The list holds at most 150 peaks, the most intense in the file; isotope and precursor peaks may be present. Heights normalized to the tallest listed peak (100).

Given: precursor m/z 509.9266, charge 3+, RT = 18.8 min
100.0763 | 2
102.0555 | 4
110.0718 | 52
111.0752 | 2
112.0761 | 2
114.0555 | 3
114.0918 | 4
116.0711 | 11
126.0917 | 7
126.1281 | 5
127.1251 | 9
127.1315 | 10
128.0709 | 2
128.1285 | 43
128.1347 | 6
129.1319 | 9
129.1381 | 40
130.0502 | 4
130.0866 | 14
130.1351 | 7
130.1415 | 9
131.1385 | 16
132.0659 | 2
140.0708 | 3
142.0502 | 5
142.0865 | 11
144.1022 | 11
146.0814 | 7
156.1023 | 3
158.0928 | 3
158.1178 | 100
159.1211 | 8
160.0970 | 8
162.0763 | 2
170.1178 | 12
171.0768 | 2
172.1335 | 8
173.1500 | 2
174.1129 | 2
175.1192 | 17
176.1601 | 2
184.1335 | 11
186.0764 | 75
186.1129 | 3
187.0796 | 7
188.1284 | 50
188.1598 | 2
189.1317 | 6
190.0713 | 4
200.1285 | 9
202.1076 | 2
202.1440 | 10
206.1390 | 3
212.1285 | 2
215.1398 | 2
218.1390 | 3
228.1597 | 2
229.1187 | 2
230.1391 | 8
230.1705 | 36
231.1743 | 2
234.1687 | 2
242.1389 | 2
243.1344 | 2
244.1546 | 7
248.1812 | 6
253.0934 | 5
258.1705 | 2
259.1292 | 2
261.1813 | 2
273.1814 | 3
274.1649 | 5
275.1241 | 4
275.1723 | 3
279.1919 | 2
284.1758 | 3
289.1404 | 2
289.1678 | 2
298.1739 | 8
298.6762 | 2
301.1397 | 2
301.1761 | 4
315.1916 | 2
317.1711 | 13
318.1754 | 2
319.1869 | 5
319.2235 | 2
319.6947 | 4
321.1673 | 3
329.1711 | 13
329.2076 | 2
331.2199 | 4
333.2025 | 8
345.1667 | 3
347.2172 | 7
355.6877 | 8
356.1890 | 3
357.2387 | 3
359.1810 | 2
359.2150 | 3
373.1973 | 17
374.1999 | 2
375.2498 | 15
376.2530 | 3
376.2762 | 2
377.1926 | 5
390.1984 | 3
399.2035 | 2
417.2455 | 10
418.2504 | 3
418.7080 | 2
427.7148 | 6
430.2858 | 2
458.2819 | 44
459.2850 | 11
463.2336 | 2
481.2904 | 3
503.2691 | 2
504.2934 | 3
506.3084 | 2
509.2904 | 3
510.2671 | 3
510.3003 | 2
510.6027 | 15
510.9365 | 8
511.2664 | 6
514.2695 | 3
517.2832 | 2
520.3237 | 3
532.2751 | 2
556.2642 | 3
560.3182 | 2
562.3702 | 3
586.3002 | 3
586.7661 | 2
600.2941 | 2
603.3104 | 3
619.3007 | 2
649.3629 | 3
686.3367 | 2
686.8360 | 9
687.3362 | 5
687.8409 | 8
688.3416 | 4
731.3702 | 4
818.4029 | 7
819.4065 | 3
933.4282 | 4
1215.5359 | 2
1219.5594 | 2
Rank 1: [+229.1629]-K[+100.0160]HDSGAADLER - high, 90%
PTMs: a TMT 6/10/11-plex tag on the N-terminus and succinylation on K1; Elemental formula: C60[13C]4H103N18[15N]O24; Theoretical neutral mass: 1526.7528 Da; Error: +3.4 ppm; Bond coverage: 9 of 10; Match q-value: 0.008; Source protein: Huntingtin-interacting protein K (Hypk, Q9CR41); Organism: Mus musculus; Neutral mass: 1526.758 Da; Order not fixed by the main ion series: L9-E10
Labelled peaks:
102.0555 imm E
110.0718 imm H
111.0752 imm H isotope
126.1281 reporter ion
127.1251 reporter ion
127.1315 reporter ion
128.1285 reporter ion
128.1347 reporter ion
129.1319 reporter ion
129.1381 reporter ion
130.1351 reporter ion
130.1415 reporter ion
131.1385 reporter ion
158.0928 y1-NH3
175.1192 y1
230.1705 tag ion
231.1743 tag ion isotope
289.1678 b2-H2O^2
298.1739 b2^2
298.6762 b2^2 isotope
355.6877 b3^2
356.1890 b3^2 isotope
390.1984 b4-H2O^2
399.2035 b4^2
417.2455 y3
418.2504 y3 isotope
418.7080 b5-H2O^2
427.7148 b5^2
430.2858 a1
458.2819 b1
459.2850 b1 isotope
463.2336 b6^2
532.2751 y4
556.2642 b8^2
603.3104 y5
731.3702 y7
818.4029 y8
819.4065 y8 isotope
933.4282 y9

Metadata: Organism(s): Mus musculus. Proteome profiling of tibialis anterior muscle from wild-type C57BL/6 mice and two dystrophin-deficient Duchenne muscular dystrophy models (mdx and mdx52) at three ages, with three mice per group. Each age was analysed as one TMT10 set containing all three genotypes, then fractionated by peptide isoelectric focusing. Cleaved with trypsin. Mass spectrometer Q Exactive, fragmentation HCD.